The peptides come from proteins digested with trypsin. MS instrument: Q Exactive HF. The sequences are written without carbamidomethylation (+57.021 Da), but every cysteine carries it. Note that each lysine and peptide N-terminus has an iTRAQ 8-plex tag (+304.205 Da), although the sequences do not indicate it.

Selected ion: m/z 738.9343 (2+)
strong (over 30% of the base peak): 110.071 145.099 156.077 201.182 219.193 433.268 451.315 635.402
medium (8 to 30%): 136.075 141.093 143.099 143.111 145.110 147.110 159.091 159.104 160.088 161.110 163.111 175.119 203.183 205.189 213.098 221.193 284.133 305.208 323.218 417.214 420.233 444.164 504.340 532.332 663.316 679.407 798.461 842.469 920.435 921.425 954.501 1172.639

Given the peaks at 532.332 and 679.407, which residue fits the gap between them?
Here the gap is 147.075, a match for phenylalanine (F) with its residue mass of 147.068.

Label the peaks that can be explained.
136.075 imm Y | 433.268 b1 | 451.315 y1 | 504.340 a2 | 532.332 b2 | 635.402 y3 | 679.407 b3 | 798.461 y4 | 842.469 b4

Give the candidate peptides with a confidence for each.
QVFYPSK, high, 95%

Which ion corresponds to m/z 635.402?
Identity of m/z 635.402: y3 - the last 3 residues (PSK), charge 1+.

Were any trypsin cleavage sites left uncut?
Missed cleavages: none.